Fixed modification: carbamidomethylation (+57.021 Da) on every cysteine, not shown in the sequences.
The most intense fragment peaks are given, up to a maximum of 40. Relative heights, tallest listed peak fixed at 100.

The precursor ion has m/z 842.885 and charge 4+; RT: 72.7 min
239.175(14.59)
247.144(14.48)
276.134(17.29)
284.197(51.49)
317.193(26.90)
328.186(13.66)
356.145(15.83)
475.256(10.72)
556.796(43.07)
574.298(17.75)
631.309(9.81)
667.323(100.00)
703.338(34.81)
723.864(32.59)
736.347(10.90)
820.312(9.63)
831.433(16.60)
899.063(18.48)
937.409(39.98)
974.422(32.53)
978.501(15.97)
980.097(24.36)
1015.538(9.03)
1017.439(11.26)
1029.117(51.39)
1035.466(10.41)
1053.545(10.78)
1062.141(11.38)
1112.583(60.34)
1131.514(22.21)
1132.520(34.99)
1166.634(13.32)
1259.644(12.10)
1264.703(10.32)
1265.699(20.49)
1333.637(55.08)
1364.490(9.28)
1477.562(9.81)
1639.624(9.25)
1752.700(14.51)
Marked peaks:
247.144 internal-VF
276.134 internal-FQ
284.197 b3
317.193 y3
356.145 internal-PEE
574.298 y6
631.309 internal-PEEFK
667.323 y12++
703.338 y7
723.864 y13++
831.433 y8
899.063 y24+++
937.409 y25+++
978.501 y9
980.097 y26+++
1029.117 y27+++
1035.466 y18++
1062.141 y28+++
1333.637 y12
Matches: {"ALVFQDSEQGSHYEESDIPEEFKEAADAAR": "firm, 99%"}
Mods: none; Theoretical neutral mass: 3367.5117 Da; Intensity explained: 60%; Bonds covered: 13 of 29; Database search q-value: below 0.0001; Observed mass: 3367.511 Da

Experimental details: The sample comes from Myxococcus xanthus DK 1622. Proteolytic enzyme: trypsin. MS used: Q Exactive.